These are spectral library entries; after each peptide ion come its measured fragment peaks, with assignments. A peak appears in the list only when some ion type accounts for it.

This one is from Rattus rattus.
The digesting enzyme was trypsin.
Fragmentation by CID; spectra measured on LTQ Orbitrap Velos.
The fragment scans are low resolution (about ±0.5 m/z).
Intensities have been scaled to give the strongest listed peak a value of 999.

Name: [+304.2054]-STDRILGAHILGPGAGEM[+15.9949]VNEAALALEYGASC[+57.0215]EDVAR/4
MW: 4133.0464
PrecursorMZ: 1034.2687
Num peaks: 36
345.34 105 y3
460.25 60 y4
589.36 90 y5
608.47 34 b3
741.45 93 b11++
747.51 32 b4-NH3
749.43 375 y6
750.33 146 y6 13C
818.43 56 y7-H2O
819.62 37 y7-H2O 13C
836.45 475 y7
837.43 310 y7 13C
861.37 475 b23+++
882.69 56 b15++
899.11 327 b24+++
907.60 343 y8
908.48 148 y8 13C
946.45 129 y9-H2O
961.00 118 y18-H2O++
964.47 732 y9
965.50 281 y9 13C
1003.40 475 b27+++
1057.78 248 b28+++
1077.04 632 b29+++
1100.60 999 b30+++ or b8-H2O
1110.58 40 y10-NH3
1111.50 28 y10-NH3 13C
1127.49 341 y10
1128.49 201 y10 13C
1129.74 646 b31+++
1291.49 97 b23++
1297.10 249 b35+++
1321.07 484 b36+++
1383.47 151 b25++
1439.95 60 b26++
1504.57 143 b27++
Confidence: almost certain, 99%

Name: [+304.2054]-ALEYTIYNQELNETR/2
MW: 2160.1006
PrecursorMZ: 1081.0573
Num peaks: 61
348.45 32 a1
376.32 513 b1
461.36 62 a2
489.37 311 b2
519.37 60 y4
590.40 60 a3
618.44 595 b3
619.46 69 b3 13C
632.42 219 y5
753.62 111 a4
761.51 129 y6
781.55 277 b4
782.60 86 b4 13C
854.59 66 a5
864.60 332 b5-H2O
865.61 106 b5-H2O 13C
882.49 263 b5
883.59 68 b5 13C
889.59 123 y7
967.69 60 a6
995.65 300 b6
996.61 68 b6 13C
1003.57 446 y8
1004.55 140 y8 13C
1130.73 38 a7
1149.60 90 y9-NH3
1158.65 220 b7
1159.65 70 b7 13C
1166.62 999 y9
1167.66 438 y9 13C
1272.57 104 b8
1273.70 80 b8 13C
1279.66 436 y10
1280.66 232 y10 13C
1362.65 40 y11-H2O
1363.73 48 y11-NH3
1380.71 571 y11
1381.70 383 y11 13C
1400.79 81 b9
1401.77 49 b9 13C
1525.70 39 y12-H2O
1526.78 62 y12-NH3
1527.76 37 y12-NH3 13C
1529.79 128 b10
1530.72 81 b10 13C
1543.73 714 y12
1544.75 537 y12 13C
1642.83 107 b11
1643.90 49 b11 13C
1654.75 94 y13-H2O
1655.73 115 y13-NH3
1656.65 54 y13-NH3 13C
1672.79 558 y13
1673.80 515 y13 13C
1756.98 55 b12
1768.93 106 y14-NH3
1769.84 59 y14-NH3 13C
1785.94 774 y14
1786.93 644 y14 13C
1886.02 104 b13
1886.93 84 b13 13C
Confidence: almost certain, 99%

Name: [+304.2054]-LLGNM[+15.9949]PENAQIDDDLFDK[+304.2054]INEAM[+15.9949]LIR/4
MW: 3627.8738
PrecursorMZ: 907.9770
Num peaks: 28
418.35 311 b1
531.38 250 b2
532.45 99 b2 13C
548.39 96 y4
588.40 200 b3
631.05 720 b9++
702.56 225 b4
703.55 91 b4 13C
751.67 459 b11++
835.54 189 y11++
849.53 999 b5
850.56 377 b5 13C
862.51 346 y7
863.62 171 y7 13C
949.95 141 y13++
971.62 96 b15-H2O++
975.54 94 y8
1007.42 250 y14++
1064.45 620 y15++
1075.67 197 b7
1121.42 909 y16++
1185.42 535 y17++
1220.94 185 y18++
1260.71 164 b9
1261.63 91 b9 13C
1277.92 370 y19++
1388.80 93 b10
1390.86 421 y21++ or y9-NH3
Confidence: almost certain, 99%

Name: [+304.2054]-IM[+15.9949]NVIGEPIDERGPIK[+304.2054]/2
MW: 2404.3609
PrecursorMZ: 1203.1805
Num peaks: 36
418.32 165 b1
451.32 67 y1
679.42 53 b3
680.39 23 b3 13C
718.53 68 y4
719.48 33 y4 13C
750.58 54 a4
778.44 119 b4
779.61 32 b4 13C
891.60 128 b5
892.61 41 b5 13C
948.65 48 b6
985.66 177 y6-H2O or y15-H2O++
1003.68 999 y6
1004.67 387 y6 13C
1049.66 36 a7
1060.76 43 b7-NH3
1077.67 186 b7
1078.64 114 b7 13C
1118.71 81 y7
1287.82 50 b9
1328.74 616 y9
1329.75 372 y9 13C
1402.70 356 b10
1403.76 230 b10 13C
1439.70 36 y10-H2O
1440.92 49 y10-NH3
1457.83 54 y10
1458.84 50 y10 13C
1514.84 346 y11
1515.81 246 y11 13C
1627.82 214 y12
1628.90 228 y12 13C
1687.88 30 b12
1688.84 23 b12 13C
1841.19 73 y14
Confidence: almost certain, 99%

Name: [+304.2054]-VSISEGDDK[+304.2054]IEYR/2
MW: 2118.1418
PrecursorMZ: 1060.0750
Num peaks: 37
338.27 140 y2
376.28 70 a1
404.29 395 b1
405.40 71 b1 13C
473.40 123 b2-H2O
491.37 109 b2
576.53 47 a3
580.40 46 y4
586.31 109 b3-H2O
604.41 125 b3
673.49 72 b4-H2O
691.53 44 b4
820.58 190 b5
821.60 71 b5 13C
858.86 109 y12++
992.58 543 b7
993.61 314 b7 13C
1012.65 999 y5
1013.66 665 y5 13C
1107.58 599 b8
1108.57 390 b8 13C
1127.65 699 y6
1225.69 39 y7-NH3
1242.67 43 y7
1299.67 297 y8
1410.78 48 y9-H2O
1497.70 63 y10-H2O
1498.83 101 y10-NH3
1515.74 266 y10
1539.88 62 b9
1628.78 88 y11
1698.83 108 y12-NH3
1699.86 70 y12-NH3 13C
1715.90 533 y12
1716.89 609 y12 13C
1782.13 177 b11
1783.06 231 b11 13C
Confidence: almost certain, 99%

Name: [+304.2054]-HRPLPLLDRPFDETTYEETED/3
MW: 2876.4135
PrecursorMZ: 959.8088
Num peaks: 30
364.20 37 y3
453.31 52 b5++
624.05 389 b8++
702.01 120 b9++
785.44 56 y6
796.17 505 b17+++
823.91 46 b11++
839.07 539 b18+++
872.89 427 b19+++ or b12-H2O++
881.88 999 b12++
915.96 331 b20+++
987.90 170 b14-H2O++ or b14-NH3++
996.83 42 b14++
1047.35 152 b15++
1098.36 45 y9-H2O
1114.85 186 b7-NH3
1115.71 38 b7-NH3 13C
1116.42 38 y9
1120.01 134 b16-H2O++ or b16-NH3++
1128.89 642 b16++
1140.68 35 y19++
1193.37 952 b17++
1246.78 142 b8
1247.76 74 b8 13C
1248.83 87 b18-H2O++
1257.90 918 b18++
1299.40 614 b19-H2O++
1308.36 111 b19++
1631.61 89 y13
1632.59 65 y13 13C
Confidence: almost certain, 99%